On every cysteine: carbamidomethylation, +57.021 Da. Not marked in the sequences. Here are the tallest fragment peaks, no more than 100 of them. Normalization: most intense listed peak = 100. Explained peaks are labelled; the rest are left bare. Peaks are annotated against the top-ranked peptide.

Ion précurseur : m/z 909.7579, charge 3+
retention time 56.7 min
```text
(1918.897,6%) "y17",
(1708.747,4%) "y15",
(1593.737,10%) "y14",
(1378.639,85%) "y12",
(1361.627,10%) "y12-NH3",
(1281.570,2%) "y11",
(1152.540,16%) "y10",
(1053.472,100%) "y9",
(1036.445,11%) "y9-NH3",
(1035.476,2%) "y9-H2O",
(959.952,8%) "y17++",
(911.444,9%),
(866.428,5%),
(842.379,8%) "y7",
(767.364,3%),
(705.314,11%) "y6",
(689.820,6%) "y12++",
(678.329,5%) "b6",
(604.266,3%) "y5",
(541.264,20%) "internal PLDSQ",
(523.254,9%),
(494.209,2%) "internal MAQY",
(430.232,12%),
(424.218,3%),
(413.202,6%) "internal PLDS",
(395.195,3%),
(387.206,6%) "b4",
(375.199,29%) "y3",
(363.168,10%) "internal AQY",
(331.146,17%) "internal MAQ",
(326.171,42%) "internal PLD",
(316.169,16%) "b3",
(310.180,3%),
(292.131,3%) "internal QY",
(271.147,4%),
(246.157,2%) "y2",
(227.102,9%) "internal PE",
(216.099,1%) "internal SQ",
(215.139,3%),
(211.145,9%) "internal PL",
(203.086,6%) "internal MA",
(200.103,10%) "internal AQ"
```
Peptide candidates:
  AIMAQYMPLDSQPEVPNHTNDERA: confident, 98%
Modified residues: none
Calculated monoisotopic mass: 2726.2428 Da
Precursor mass error: +3.3 ppm
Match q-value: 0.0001
Neutral mass: 2726.252 Da

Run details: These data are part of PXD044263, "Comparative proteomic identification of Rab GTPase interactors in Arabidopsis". The sample was sourced from Arabidopsis thaliana. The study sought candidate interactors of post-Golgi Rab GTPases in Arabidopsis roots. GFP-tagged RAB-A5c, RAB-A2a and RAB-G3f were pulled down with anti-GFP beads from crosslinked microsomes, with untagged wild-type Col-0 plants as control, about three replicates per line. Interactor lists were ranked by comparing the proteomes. Experimental condition: strain: Col-0; material: roots; treatment: naphthyl acetic acid; dose: 5 µM; time: 3 days after treatment (17 days growth); medium: 0.3x Murashige and Skoog, 1% sucrose, liquid; extract: anti-GFP co-immunoprecipitation of crosslinked microsomes. Protease for the digest: trypsin. Instrument used: Q Exactive.